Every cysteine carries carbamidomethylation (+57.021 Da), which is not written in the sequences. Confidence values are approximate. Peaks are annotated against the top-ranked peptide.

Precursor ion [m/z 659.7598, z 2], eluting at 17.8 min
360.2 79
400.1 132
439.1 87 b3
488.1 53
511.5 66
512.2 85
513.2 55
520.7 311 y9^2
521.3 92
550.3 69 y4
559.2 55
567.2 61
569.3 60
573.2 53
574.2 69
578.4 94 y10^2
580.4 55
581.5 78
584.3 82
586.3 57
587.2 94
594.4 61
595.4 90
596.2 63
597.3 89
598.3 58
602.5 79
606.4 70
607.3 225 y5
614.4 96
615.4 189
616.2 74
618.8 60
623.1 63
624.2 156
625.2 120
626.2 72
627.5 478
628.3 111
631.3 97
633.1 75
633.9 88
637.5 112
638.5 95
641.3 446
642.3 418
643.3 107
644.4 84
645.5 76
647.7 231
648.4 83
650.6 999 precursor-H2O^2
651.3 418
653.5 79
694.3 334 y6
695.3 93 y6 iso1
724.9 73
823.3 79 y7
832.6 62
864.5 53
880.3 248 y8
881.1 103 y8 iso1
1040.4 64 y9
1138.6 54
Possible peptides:
1) YDCGESGNNFR 99%
Elemental formula: C53H75N17O21S
Theoretical neutral mass: 1317.5044 Da
Error: +0.5 ppm
Termini: one end was not made by the enzyme
Order not shown by the fragments: N8-R11

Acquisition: Instrument: Orbitrap Fusion ETD; fragmentation: CID. Fragments were measured at unit resolution, so match them within 0.5 m/z. The sample consists of synthetic peptides.